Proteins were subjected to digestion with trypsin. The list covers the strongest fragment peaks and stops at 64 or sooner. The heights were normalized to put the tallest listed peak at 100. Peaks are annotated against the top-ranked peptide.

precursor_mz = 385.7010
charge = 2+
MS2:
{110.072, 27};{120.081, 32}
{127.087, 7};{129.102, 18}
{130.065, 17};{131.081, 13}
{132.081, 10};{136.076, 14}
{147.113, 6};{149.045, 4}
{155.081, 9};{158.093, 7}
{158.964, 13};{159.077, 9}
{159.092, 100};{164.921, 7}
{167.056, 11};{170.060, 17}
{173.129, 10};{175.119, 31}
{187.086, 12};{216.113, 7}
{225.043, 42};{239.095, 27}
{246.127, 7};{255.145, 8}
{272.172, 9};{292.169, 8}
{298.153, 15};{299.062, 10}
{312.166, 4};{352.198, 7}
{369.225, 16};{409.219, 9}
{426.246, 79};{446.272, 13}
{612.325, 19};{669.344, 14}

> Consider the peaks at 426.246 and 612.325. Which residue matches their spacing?
Between the peaks lies a gap of 186.079, matching tryptophan (W), for which the residue mass is 186.079.

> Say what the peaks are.
y1: 175.119
y2: 272.172
y3: 369.225
y4: 426.246
y5: 612.325
y6: 669.344
b2: 159.077
y1-NH3: 158.093
y2-NH3: 255.145
y3-NH3: 352.198
y4-NH3: 409.219
y5-NH3²⁺: 298.153
a2: 131.081
int. GP-CO: 127.087
int. GP: 155.081
immonium W: 159.092

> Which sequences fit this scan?
TGWGPPR
Probability: 99%
Other candidates: -

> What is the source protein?
Branched-chain-amino-acid aminotransferase, mitochondrial (Bcat2, O35854), residues 74 to 80.

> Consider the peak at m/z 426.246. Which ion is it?
Peak m/z 426.246 -> y4: the last 4 residues (GPPR), charge 1+.

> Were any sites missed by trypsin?
None were missed.